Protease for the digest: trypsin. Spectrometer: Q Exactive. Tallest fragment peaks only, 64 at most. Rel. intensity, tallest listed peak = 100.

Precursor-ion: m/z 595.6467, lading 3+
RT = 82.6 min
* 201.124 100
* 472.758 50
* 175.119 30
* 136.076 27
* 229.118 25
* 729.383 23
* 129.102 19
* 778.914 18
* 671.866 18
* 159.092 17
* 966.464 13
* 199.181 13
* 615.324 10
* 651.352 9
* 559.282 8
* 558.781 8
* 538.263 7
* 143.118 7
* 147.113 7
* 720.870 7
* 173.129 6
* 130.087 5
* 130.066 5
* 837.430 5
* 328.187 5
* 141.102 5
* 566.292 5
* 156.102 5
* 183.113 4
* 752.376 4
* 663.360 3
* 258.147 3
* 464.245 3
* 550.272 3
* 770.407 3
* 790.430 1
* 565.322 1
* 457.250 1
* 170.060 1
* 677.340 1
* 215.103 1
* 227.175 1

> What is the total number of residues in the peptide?
Length: 15 residues.

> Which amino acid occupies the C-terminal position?
Arginine (R).

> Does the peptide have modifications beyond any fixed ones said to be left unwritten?
No modification to report.

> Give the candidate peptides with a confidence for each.
DIVDLIGDHLESFRR [very strong]

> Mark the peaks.
175.119 [y1] | 199.181 [internal LI-CO] | 201.124 [a2] | 215.103 [internal VD] | 227.175 [internal LI] | 229.118 [b2] | 328.187 [b3] | 464.245 [y7-NH3²⁺] | 472.758 [y7²⁺] | 550.272 [y9-NH3²⁺] | 558.781 [y9²⁺] | 559.282 [y9²⁺ isotope] | 565.322 [y4] | 615.324 [y10²⁺] | 671.866 [y11²⁺] | 677.340 [y5-NH3] | 720.870 [y12-NH3²⁺] | 729.383 [y12²⁺] | 770.407 [y13-NH3²⁺] | 778.914 [y13²⁺]

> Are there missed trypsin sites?
Missed after R14; count 1.

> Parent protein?
(thale cress) hypothetical protein (AT9943_LOCUS6838, A0A7G2E6M3), residues 169 to 183; the same sequence is also encoded elsewhere (other genes: 3).

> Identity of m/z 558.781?
You are looking at y9²⁺ at m/z 558.781, which corresponds to the last 9 residues (GDHLESFRR), charge 2+.